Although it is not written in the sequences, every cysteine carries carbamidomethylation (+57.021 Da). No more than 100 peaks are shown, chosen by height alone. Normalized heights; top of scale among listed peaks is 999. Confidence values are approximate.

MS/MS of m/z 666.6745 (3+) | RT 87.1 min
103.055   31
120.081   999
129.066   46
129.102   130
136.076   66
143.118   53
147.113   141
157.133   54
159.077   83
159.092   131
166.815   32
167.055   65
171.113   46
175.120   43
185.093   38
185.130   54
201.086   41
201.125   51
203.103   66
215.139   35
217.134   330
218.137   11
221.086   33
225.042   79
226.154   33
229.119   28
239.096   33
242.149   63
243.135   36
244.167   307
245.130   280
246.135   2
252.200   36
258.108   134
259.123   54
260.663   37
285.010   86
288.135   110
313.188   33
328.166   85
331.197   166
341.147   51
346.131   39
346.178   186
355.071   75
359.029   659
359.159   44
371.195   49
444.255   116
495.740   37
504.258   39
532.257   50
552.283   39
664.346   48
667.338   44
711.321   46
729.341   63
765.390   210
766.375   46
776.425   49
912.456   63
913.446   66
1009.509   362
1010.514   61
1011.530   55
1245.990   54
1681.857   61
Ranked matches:
* AGLETGEAFIPFTWFSPK | almost certain
Bonds covered: 11 of 17 | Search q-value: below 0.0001 | Protein match: Uncharacterized protein (HMPREF9195_01286, A0AA87NUP3) | Measured neutral mass: 1997.002 Da | Stretches of unproven order: A1-G2, T5-A8, F9-I10, W14-F15
Peak labels: {"147.11": "y1", "244.17": "y2", "331.20": "y3", "664.35": "y5", "765.39": "y6", "912.46": "y7", "1009.51": "y8", "129.07": "b2", "242.15": "b3", "371.20": "b4", "729.34": "b8", "129.10": "y1-H2O", "226.15": "y2-H2O", "313.19": "y3-H2O", "711.32": "b8-H2O", "143.12": "internal-GL-CO", "159.08": "internal-TG", "171.11": "internal-GL", "185.09": "internal-SP", "201.09": "internal-EA", "215.14": "internal-LE-CO", "217.13": "internal-PF-CO", "243.14": "internal-LE", "245.13": "internal-PF", "258.11": "internal-GEA", "288.14": "internal-TW", "328.17": "internal-PFT-H2O", "346.18": "internal-PFT", "532.26": "internal-PFTW", "120.08": "imm F", "159.09": "imm W", "218.14": "internal-PF-CO 13C", "246.14": "internal-PF 13C", "1010.51": "y8 13C"}

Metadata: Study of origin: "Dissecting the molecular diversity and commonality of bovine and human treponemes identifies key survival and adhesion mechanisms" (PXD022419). Protein cleavage by trypsin. Spectrometer: Q Exactive.